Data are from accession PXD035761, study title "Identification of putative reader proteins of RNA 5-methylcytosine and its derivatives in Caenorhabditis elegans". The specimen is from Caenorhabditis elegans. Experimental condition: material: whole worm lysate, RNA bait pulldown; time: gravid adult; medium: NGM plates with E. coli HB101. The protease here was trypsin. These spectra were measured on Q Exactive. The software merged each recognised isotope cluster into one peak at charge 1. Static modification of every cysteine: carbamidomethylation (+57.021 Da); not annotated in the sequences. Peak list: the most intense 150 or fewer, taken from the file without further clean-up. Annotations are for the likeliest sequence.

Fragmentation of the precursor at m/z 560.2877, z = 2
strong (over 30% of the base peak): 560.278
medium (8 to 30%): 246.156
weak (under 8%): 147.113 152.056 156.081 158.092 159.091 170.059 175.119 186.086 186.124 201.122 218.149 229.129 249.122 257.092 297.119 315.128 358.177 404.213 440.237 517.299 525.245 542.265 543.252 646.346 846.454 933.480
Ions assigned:
y1 +K 147.113
y2 +A 218.149
y4 +GE 404.213
y5 +L 517.299
y6 +E 646.346
y8 +SI 846.454
y9 +S 933.480
y2-NH3 201.122
immonium W 159.091
Interpretation: WSSIELGEAK
Conf.: almost certain
Alternative assignments: -
Mods: none
Calculated mass: 1118.5608 Da
Precursor error: +0.1 ppm
Cleavages seen: 7 of 9
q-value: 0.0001
Protein match: Bifunctional lysine-specific demethylase and histidyl-hydroxylase NO66 (jmjc-1, O01658)
Species: Caenorhabditis elegans
Neutral mass: 1118.561 Da
Order not shown by the fragments: S3-I4, G7-E8